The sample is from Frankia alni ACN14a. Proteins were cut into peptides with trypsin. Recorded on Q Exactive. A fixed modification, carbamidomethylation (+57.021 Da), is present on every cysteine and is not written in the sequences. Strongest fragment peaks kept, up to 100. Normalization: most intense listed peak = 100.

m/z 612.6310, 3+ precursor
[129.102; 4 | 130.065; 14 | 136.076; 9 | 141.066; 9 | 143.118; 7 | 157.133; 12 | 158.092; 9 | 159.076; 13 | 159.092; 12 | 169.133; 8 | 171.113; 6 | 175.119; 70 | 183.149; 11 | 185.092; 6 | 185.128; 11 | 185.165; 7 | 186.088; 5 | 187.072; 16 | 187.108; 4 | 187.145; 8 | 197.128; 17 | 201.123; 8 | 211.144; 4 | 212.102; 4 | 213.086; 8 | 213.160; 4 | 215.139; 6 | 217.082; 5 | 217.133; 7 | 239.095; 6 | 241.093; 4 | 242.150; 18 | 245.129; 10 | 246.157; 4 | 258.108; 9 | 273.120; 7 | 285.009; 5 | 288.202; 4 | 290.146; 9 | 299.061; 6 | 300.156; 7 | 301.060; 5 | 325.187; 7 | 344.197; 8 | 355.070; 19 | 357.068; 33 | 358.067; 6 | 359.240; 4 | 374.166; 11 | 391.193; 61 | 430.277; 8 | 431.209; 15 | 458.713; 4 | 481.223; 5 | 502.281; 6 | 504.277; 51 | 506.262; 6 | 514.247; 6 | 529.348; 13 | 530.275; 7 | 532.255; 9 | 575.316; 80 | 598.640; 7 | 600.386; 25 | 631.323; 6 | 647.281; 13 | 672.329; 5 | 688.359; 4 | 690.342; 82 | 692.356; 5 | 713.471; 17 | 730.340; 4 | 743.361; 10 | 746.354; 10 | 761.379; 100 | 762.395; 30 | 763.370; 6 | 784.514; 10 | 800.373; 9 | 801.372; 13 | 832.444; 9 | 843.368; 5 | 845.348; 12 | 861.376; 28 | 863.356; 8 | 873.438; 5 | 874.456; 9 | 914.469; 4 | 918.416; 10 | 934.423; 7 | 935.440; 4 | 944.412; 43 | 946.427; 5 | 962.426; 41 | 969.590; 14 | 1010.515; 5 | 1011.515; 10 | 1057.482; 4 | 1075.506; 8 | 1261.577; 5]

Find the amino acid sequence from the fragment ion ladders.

The precursor has m/z 612.6310 and charge 3+, which gives a neutral mass of 1834.871 Da.

y ions read from the C-terminal end; the starting point is water plus a proton (19.018):
y1 175.119: +156.101 = R
y2 290.146: +115.027 = D
y3 391.193: +101.047 = T
y4 504.277: +113.084 = L/I
y5 575.316: +71.039 = A
y6 690.342: +115.026 = D
y7 761.379: +71.037 = A
y8 874.456: +113.077 = L/I
How far from the last y ion to MH+? 961.42 = an unassigned stretch

b series from the N-terminal end, starting value H+ (1.007):
b2 197.128: +196.121 = tentatively P + V, order unknown
b3 344.197: +147.069 = F
b4 530.275: +186.078 = W
b5 631.323: +101.048 = T
b6 746.354: +115.031 = D
b7 861.376: +115.022 = D
b8 962.426: +101.050 = T
b9 1075.506: +113.080 = L/I
b ion 1261.577: +186.071 = tentatively W, or A + D, or E + G, order unknown

Sequence with mass gaps: [196.121]FWTDDTLADALTDR. Read L as L or I.

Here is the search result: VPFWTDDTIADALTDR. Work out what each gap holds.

Gap 196.121 -> VP (196.121)
The whole peptide comes to 1834.874 Da, against 1834.871 measured.

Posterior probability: 98%
What each peak is: int(IA-CO) at 157.133 | y1-NH3 at 158.092 | int(AD-CO) at 159.076 | W immonium at 159.092 | a2 at 169.133 | y1 at 175.119 | int(IA) at 185.128 | int(AD) at 187.072 | int(TI-CO) at 187.145 | b2 at 197.128 | int(TI) at 215.139 | int(TD) at 217.082 | int(PF-CO) at 217.133 | int(PF) at 245.129 | int(ADA) at 258.108 | y2-NH3 at 273.120 | y2 at 290.146 | int(IAD) at 300.156 | b3 at 344.197 | y3-NH3 at 374.166 | y3 at 391.193 | int(PFW) at 431.209 | a4 at 502.281 | y4 at 504.277 | b4 at 530.275 | int(PFWT) at 532.255 | y5 at 575.316 | b5 at 631.323 | int(PFWTD) at 647.281 | y6-H2O at 672.329 | y6 at 690.342 | y7-H2O at 743.361 | b6 at 746.354 | y7 at 761.379 | b7-H2O at 843.368 | b7 at 861.376 | y8 at 874.456 | b8-H2O at 944.412 | b8 at 962.426 | b9 at 1075.506 | b11 at 1261.577